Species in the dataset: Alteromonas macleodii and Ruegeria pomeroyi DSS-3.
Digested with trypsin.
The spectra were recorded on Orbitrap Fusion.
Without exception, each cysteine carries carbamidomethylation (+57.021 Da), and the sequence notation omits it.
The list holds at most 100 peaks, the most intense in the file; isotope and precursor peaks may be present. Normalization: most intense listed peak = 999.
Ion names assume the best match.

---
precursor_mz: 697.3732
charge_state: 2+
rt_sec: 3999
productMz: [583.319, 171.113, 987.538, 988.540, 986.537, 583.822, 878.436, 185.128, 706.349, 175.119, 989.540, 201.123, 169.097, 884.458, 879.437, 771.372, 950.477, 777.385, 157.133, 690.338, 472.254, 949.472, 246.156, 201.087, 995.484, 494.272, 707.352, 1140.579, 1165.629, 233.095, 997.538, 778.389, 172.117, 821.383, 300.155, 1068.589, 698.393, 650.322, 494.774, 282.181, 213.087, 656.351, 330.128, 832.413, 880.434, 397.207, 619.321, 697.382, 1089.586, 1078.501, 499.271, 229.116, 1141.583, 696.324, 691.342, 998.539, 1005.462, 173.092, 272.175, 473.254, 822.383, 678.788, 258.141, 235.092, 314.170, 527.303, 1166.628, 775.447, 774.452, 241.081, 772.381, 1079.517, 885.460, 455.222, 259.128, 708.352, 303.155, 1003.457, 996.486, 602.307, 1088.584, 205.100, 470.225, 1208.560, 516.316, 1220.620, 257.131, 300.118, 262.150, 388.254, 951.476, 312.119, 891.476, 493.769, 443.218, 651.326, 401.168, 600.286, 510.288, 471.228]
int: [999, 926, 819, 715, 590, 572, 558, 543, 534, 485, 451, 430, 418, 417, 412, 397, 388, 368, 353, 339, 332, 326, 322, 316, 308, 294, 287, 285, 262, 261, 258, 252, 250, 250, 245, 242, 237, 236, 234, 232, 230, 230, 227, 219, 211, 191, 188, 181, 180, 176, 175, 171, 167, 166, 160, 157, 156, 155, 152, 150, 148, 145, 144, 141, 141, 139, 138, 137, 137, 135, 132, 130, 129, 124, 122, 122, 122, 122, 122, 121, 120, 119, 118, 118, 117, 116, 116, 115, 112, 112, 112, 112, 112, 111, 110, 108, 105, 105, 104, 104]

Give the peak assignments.
* 175.119 = y1+
* 262.150 = y2+
* 527.303 = y4+
* 656.351 = y5+
* 771.372 = y6+
* 884.458 = y7+
* 997.538 = y8+
* 499.271 = y8++
* 1068.589 = y9+
* 1165.629 = y10+
* 583.319 = y10++
* 229.116 = b2+
* 397.207 = b4+
* 510.288 = b5+
* 201.123 = a2+
* 282.181 = internal LPA
* 583.822 = y10++ iso1
* 772.381 = y6+ iso1
* 885.460 = y7+ iso1
* 998.539 = y8+ iso1
* 1166.628 = y10+ iso1

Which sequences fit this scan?
1) DLPALIDEHKSR | 0.99